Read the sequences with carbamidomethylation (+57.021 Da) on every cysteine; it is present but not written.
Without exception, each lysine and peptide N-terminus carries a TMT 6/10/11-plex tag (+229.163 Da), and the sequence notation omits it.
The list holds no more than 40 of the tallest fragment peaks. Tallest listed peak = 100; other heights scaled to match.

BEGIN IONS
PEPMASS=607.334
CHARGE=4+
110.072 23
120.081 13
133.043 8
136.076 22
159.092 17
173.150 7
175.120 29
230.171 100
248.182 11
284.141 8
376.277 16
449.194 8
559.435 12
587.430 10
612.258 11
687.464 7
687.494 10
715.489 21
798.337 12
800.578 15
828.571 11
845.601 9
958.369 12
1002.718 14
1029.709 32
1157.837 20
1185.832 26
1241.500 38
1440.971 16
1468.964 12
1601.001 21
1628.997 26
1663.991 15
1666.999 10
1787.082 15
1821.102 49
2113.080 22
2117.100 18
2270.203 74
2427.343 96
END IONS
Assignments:
ion	m/z
y1	175.12
y3	449.19
y4	612.26
y5	798.34
y6	958.37
y8	1241.50
b1	587.43
b2	715.49
b3	828.57
b4	1185.83
b6	1468.96
b7	1629.00
a1	559.44
a2	687.49
a3	800.58
a4	1157.84
a6	1440.97
a7	1601.00
immonium C(cam)	133.04
immonium Y	136.08
immonium W	159.09
intact tag	230.17
Best candidate: KQLKPWCWYCNR - 0.99
Mods: only the fixed ones
Formula: C103[13C]12H175N26[15N]3O24S2
Monoisotopic mass: 2425.3120 Da
Bonds covered: 9 of 11
From protein: BUB3-interacting and GLEBS motif-containing protein ZNF207 (ZNF207, O43670)
Residues: 7-18
Protein's organism: Homo sapiens
Measured neutral mass: 2425.307 Da

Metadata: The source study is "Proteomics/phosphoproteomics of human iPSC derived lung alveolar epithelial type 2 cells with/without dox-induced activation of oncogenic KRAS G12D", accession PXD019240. Sample source (organism): Homo sapiens. Recorded for this sample: strain: iPSC line with NKX2-1 GFP and SFTPC tdTomato reporters; material: iPSC-derived alveolar epithelial type 2 cells; genotype: doxycycline-inducible KRAS G12D in AAVS1; extract: whole proteome; tmt mix: doxycycline vs vehicle. Digestion: trypsin. The spectra were recorded on Q Exactive HF-X. The peak lists were processed by MaxQuant, which moves fragments of known charge to their 1+ m/z.